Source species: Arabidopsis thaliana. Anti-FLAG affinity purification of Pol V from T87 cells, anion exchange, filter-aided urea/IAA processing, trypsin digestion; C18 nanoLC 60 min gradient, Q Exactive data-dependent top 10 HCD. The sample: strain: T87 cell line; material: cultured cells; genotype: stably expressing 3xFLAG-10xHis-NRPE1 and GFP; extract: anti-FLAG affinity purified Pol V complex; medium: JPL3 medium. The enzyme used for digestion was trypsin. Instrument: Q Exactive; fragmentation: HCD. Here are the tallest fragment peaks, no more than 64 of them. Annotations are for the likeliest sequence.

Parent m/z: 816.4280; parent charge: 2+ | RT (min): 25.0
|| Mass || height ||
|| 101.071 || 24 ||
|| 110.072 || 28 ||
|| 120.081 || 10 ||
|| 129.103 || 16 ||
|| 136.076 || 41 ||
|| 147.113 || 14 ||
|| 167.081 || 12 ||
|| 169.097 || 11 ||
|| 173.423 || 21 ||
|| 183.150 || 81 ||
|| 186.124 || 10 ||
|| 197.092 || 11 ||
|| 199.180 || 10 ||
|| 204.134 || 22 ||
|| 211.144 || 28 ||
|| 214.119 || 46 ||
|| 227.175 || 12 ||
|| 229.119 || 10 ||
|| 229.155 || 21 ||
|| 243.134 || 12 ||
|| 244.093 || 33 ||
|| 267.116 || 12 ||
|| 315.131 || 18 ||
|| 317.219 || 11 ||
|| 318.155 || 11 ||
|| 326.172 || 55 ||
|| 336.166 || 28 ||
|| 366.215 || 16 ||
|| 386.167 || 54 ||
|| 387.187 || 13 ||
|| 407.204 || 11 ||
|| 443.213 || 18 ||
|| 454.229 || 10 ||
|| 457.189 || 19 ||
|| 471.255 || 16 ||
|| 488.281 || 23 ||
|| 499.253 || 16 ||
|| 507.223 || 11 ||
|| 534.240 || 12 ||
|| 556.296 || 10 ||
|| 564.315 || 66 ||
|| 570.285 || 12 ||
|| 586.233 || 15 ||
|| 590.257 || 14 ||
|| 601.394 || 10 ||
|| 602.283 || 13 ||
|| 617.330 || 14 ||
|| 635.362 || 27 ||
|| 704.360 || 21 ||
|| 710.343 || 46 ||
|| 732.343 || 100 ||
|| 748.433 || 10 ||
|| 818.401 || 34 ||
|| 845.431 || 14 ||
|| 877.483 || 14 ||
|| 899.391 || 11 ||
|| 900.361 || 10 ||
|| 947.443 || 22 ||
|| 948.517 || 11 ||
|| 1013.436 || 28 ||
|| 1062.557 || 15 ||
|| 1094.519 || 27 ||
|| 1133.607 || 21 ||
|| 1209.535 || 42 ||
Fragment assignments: 229.16 y2 +PI, 366.22 y3 +H, 564.32 y5 +PT, 635.36 y6 +A, 748.43 y7 +L, 877.48 y8 +E, 948.52 y9 +A, 1062.56 y10 +N, 1133.61 y11 +A, 386.17 b4, 499.25 b5 +I, 570.29 b6 +A, 211.14 y2-H2O, 471.26 a5, 315.13 internal-AQD, 318.16 internal-PTH-H2O, 336.17 internal-PTH, 407.20 internal-APTH, 101.07 Imm-Q, 110.07 Imm-H
Rank 1: AAQDIANAELAPTHPI
Confidence in the match: very high, 99%
Other possibilities: none found
Mods: none | Formula: C71H114N20O24 | Share of listed intensity explained: 31% | Bond coverage: 10 of 15 | Specificity: one end was not made by the enzyme | Order not shown by the fragments: A1-D4, P12-T13, P15-I16